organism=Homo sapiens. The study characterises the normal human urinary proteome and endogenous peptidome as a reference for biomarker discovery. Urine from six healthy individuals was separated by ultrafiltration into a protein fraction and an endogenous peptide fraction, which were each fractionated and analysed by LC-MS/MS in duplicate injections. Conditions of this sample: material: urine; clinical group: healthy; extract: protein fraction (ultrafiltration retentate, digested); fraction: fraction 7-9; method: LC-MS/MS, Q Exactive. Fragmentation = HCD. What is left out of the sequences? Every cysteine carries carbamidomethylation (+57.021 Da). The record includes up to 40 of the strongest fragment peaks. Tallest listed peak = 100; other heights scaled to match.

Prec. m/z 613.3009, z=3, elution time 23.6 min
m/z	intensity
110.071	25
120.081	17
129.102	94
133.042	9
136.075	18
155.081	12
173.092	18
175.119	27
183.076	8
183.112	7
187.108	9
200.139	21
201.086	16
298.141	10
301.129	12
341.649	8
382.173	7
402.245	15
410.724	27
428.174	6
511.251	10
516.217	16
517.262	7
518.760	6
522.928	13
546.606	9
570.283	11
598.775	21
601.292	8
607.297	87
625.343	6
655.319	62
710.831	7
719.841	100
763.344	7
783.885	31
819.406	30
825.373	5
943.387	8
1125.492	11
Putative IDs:
* EAAKEICSEFRDQVR - 99%
PTMs: only the fixed ones
Formula: C76H124N24O27S
Calculated mass: 1836.8788 Da
Bond coverage: 10 of 14
Species: Homo sapiens
Order not fixed by the main ion series: S8-E9, F10-D12, Q13-V14
Assigned peaks:
| m/z | ion |
|---|---|
| 719.841 | y11++ |
| 607.297 | precursor-H2O+++ |
| 655.319 | y10++ |
| 783.885 | y12++ |
| 819.406 | y13++ |
| 410.724 | y6++ |
| 175.119 | y1 |
| 598.775 | y9++ |
| 200.139 | int. AK |
| 173.092 | a2 |
| 120.081 | imm(F) |
| 201.086 | b2 |
| 402.245 | y3 |
| 522.928 | y12+++ |
| 570.283 | y14+++ |
| 511.251 | b5-H2O |
| 546.606 | y13+++ |
| 133.042 | imm(C(cam)) |
| 183.076 | b2-H2O |
| 710.831 | y11-H2O++ |
| 518.760 | y8++ |